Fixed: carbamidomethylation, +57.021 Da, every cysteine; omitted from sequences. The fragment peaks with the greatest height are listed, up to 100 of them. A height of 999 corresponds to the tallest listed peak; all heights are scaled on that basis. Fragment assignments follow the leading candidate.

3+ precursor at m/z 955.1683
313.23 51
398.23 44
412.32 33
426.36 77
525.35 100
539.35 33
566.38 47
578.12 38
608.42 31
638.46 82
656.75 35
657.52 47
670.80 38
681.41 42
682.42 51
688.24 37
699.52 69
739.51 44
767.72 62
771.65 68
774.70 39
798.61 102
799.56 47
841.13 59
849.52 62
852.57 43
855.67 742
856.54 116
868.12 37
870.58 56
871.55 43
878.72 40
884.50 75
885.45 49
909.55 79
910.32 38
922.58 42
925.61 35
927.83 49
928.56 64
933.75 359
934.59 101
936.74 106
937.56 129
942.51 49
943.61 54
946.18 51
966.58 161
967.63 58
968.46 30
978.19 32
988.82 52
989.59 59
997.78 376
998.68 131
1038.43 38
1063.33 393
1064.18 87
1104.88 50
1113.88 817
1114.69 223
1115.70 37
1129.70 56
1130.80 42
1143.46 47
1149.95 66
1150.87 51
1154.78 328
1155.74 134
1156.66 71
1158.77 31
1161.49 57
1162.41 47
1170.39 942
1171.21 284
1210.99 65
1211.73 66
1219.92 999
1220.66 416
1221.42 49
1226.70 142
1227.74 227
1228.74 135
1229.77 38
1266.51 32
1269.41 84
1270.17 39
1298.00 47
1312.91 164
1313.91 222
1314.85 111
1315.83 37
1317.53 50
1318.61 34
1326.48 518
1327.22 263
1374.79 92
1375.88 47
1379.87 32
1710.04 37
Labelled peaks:
566.38  y4+
909.55  y7+
966.58  y8+
1129.70  y9+
771.65  y14++
1710.04  y16+
855.67  y16++
933.75  y17++
997.78  y18++
1063.33  y19++
1113.88  y20++
1170.39  y21++
1219.92  y22++
1269.41  y23++
1298.00  y24++
1326.48  y25++
426.36  b5+
525.35  b6+
638.46  b7+
739.51  b8+
870.58  b9+
1154.78  b11+
1379.87  b14+
868.12  b18++
978.19  b20++
1226.70  y10-NH3+
852.57  b9-H2O+
967.63  y8+ isotope
1130.80  y9+ isotope
1155.74  b11+ isotope
Ranked matches:
* VIGGVVITMQRPAGSGPNYGPFVEYVR (prob. 99%)
PTMs: none
Elemental formula: C130H203N35O36S
Calculated mass: 2862.4851 Da
Share of listed intensity explained: 56%
Protein: Uncharacterized protein (CHLRE_02g077850v5, A0A2K3E0A7)
Taxon: Chlamydomonas reinhardtii
Order not fixed by the main ion series: V1-I2, P12-A13, S15-N18, P21-V23, E24-R27

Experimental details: The specimen is from Chlamydomonas reinhardtii. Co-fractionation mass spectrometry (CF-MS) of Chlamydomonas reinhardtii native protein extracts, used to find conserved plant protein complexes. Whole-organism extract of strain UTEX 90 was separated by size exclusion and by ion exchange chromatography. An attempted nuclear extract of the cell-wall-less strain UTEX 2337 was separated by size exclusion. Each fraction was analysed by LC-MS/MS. Native lysis (liquid N2 grinding, freeze-thaw, NP40 buffer, sonication) or CelLytic PN nuclear extraction; SEC (BioSep-SEC-s4000) or mixed-bed ion exchange (PolyWAX-PolyWAX-PolyCAT); trypsin digestion (SP3 or in solution); C18 desalting; 75 min topspeed CID LC-MS/MS on Orbitrap Fusion or Fusion Lumos. The sample: run type: fraction series; strain: UTEX 2337 (cell wall-less); material: whole cells; extract: nuclear extract (CelLytic PN kit); method: size exclusion fractionation (BioSep-SEC-s4000), Orbitrap Fusion; fraction: 27. Protease used: trypsin. Fragment m/z values are accurate only to about 0.5.